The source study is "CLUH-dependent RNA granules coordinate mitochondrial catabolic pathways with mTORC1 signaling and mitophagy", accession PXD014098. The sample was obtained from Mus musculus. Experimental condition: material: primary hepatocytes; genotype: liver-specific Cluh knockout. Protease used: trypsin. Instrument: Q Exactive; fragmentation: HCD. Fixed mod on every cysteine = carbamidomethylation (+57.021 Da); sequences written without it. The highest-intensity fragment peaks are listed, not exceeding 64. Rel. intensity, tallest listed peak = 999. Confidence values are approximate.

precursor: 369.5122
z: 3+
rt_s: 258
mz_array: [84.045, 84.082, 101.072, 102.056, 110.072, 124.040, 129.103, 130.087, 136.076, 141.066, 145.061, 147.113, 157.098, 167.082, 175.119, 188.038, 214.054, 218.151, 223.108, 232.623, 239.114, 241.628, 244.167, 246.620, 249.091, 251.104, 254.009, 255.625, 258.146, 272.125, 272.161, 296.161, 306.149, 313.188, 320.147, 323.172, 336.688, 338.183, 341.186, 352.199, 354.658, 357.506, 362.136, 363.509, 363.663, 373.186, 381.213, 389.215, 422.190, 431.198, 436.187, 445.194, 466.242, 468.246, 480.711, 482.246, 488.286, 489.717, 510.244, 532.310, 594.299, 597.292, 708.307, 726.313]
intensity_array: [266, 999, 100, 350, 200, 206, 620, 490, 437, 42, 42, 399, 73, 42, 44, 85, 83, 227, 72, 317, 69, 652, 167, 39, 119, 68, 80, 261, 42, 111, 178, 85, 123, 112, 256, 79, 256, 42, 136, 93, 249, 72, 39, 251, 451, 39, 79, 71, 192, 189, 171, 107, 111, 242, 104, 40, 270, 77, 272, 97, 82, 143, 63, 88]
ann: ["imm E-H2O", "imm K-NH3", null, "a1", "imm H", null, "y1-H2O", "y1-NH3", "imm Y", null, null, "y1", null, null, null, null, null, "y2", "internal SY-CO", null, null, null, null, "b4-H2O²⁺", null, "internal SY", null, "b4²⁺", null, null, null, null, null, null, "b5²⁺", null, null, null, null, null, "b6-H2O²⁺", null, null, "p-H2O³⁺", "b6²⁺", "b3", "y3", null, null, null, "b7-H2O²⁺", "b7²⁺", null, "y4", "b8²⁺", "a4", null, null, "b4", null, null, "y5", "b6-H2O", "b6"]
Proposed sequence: ERSHESYAK (high)
Bond coverage: 6 of 8 | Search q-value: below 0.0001 | Protein match: Sarcosine dehydrogenase, mitochondrial (Sardh, Q99LB7) | Taxon: Mus musculus | Measured neutral mass: 1105.515 Da